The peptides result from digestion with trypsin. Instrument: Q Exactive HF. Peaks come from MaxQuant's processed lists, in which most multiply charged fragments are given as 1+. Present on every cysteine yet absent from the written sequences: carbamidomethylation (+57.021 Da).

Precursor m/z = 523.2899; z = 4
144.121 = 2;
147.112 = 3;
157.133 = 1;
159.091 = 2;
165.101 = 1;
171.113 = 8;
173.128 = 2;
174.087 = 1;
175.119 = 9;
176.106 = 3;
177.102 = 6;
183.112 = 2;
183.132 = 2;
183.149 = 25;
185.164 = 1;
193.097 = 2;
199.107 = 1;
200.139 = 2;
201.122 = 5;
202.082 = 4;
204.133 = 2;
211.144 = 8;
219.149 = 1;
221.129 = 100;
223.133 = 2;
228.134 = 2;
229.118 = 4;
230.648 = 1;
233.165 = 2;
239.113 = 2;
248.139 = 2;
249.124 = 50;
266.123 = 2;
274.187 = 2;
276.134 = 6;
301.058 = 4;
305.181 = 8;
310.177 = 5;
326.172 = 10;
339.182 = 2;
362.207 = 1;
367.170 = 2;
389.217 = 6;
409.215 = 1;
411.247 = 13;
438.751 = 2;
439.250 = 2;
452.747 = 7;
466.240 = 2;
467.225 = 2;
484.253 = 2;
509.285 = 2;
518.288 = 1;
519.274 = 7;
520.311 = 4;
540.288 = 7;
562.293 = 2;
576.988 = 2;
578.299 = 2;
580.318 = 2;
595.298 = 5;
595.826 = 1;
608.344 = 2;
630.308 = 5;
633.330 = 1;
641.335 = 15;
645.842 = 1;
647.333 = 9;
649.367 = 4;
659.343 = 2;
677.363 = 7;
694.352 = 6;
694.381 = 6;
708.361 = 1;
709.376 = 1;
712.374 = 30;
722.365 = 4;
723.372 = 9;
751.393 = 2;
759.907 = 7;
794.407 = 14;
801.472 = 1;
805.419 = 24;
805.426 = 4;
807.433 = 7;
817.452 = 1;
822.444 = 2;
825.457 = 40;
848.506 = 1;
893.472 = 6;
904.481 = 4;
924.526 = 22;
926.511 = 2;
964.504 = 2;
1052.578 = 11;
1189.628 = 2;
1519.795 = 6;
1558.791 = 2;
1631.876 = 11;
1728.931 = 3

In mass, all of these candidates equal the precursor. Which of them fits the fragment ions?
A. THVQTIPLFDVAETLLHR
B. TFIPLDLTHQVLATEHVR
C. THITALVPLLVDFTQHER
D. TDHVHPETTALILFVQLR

TFIPLDLTHQVLATEHVR (B). b and y ions with a match: 5 for A, 17 for B, 5 for C and 1 for D.

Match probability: 99%
Assigned peaks:
y1 175.119
internal IP-CO 183.149
internal QV-CO 200.139
internal LD-CO 201.122
internal IP 211.144
a2 221.129
internal QV 228.134
internal LD 229.118
internal TH 239.113
b2 249.124
internal HQ 266.123
y2 274.187
internal PLD 326.172
b3 362.207
internal THQ 367.170
y3 411.247
internal THQV 466.240
internal DLTH 467.225
y9-NH3(2+) 518.288
y4 540.288
y15(3+) 576.988
y5 641.335
y11(2+) 645.842
internal PLDLTH 677.363
y6-H2O 694.352
y6 712.374
y13-NH3(2+) 751.393
y13(2+) 759.907
y7 825.457
y8 924.526
y9 1052.578
y10 1189.628
y14 1631.876
y15 1728.931